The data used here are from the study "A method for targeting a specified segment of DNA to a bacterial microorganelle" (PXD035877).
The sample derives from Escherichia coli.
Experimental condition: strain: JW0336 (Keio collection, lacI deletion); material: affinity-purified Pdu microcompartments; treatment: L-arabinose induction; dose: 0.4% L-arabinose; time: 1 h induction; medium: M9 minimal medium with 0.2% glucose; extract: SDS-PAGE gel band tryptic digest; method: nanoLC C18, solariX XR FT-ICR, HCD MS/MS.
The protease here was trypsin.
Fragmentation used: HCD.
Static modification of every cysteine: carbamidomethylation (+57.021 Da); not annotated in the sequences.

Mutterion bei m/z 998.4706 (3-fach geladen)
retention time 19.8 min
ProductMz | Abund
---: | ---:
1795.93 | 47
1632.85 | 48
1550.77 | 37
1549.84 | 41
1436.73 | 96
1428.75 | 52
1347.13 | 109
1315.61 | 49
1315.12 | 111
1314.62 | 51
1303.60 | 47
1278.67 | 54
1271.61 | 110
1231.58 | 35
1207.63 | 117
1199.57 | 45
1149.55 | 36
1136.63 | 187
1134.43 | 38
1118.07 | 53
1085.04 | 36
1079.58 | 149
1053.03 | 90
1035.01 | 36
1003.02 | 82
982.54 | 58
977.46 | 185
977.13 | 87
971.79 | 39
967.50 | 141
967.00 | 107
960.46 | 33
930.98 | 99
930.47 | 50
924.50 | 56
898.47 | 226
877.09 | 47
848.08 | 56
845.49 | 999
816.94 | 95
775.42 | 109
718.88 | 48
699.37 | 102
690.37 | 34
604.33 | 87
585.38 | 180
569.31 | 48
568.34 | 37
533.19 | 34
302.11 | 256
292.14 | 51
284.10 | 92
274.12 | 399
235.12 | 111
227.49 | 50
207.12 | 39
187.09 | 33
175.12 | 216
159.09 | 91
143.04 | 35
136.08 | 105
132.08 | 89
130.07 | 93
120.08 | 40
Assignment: DWSGSYETAHYM(ox)LGTAAGPHPYPTIVR
ID confidence: confident
PTMs: oxidation on M12 | Share of listed intensity explained: 67% | Source protein: Tryptophan synthase beta chain (trpB, Q8X7B6) | Organism: Escherichia coli | Neutral mass: 2992.390 Da
Peak identities: 136.08 Y immonium; 159.09 W immonium; 175.12 y1; 207.12 int. PH-CO; 235.12 int. PH; 274.12 a2; 284.10 b2-H2O; 292.14 int. GPH; 302.11 b2; 533.19 b5; 568.34 y5-NH3; 585.38 y5; 604.33 y11++; 690.37 y13++; 718.88 y14++; 775.42 y15++; 845.49 y7; 898.47 y17-CH4SO++; 930.47 y17++; 977.13 prec-CH4SO+++; 977.46 prec-CH4SO+++ M+1; 982.54 y8; 1079.58 y9; 1085.04 y20++; 1134.43 b10; 1136.63 y10; 1149.55 y21++; 1207.63 y11; 1278.67 y12; 1436.73 y14; 1549.84 y15; 1795.93 y17-CH4SO